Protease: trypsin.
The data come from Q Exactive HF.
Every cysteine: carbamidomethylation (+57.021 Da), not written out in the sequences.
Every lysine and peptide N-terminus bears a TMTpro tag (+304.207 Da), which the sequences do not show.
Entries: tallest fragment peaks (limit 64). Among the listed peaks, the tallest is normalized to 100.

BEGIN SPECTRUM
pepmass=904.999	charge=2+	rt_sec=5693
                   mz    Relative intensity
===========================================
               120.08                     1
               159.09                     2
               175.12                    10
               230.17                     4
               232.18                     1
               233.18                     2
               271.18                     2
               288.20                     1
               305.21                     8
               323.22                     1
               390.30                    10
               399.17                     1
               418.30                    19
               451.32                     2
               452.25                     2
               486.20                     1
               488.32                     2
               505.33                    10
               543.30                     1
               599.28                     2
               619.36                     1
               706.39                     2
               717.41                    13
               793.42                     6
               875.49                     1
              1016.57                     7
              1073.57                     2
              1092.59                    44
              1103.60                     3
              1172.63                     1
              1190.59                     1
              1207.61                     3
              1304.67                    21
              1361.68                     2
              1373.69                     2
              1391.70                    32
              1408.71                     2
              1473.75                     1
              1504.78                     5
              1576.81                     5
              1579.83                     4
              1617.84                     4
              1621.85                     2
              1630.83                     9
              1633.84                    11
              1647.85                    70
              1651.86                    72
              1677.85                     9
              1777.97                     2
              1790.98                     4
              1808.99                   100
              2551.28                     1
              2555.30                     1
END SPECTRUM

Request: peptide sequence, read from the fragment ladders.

Precursor: m/z 904.999; charge: 2+; neutral mass: 1807.983 Da.

Start at 19.018 (water plus a proton) and follow the y series from the C-terminus:
y1 175.12: +156.10 = R
y2 288.20: +113.08 = L/I
y4 488.32: +200.12 = a gap, perhaps L/I + S, or T + V
y5 619.36: +131.04 = M
y6 706.39: +87.03 = S
y7 793.42: +87.03 = S
y9 1092.59: +299.17 = a gap, perhaps L/I + W
y10 1207.61: +115.02 = D
y11 1304.67: +97.06 = P
y12 1391.70: +87.03 = S
From the last y ion to the intact peptide (MH+): 417.29 = L/I with the terminal +304.21

b series, N-terminal residue first, counted from a proton (1.007):
b1 418.30: +417.29 = L/I with the terminal +304.21
b2 505.33: +87.03 = S
b4 717.41: +212.08 = a gap, perhaps D + P
b6 1016.57: +299.16 = a gap, perhaps L/I + W
b7 1103.60: +87.03 = S
b? 1408.71: +305.11 = a gap (residues unknown)
Last b ion to MH+ minus water: 382.27 = a gap (residues unknown)

b 1408.71 plus y 488.32 differs from the neutral mass plus two protons by 87.03 = S
b 1408.71 plus y 288.20 differs from the neutral mass plus two protons by 113.09 = L/I

Sequence with mass gaps: LSPD<gap 299.16>SSMSLLR. L is written for L/I.

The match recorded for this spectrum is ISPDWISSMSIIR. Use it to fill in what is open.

299.16: WI, 299.163 by calculation
Peptide mass: 1807.983 Da (calculated).

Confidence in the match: high
Identified fragments:
  159.09 W immonium
  175.12 y(1)
  271.18 y(2)-NH3
  288.20 y(2)
  305.21 intact tag
  390.30 a(1)
  399.17 internal-PDW
  418.30 b(1)
  486.20 internal-SPDW
  488.32 y(4)
  505.33 b(2)
  599.28 internal-PDWIS
  619.36 y(5)
  706.39 y(6)
  717.41 b(4)
  793.42 y(7)
  1016.57 b(6)
  1092.59 y(9)
  1103.60 b(7)
  1172.63 b(8)-H2O
  1190.59 y(10)-NH3
  1207.61 y(10)
  1304.67 y(11)
  1373.69 y(12)-H2O
  1391.70 y(12)
  1408.71 b(10)
  1808.99 parent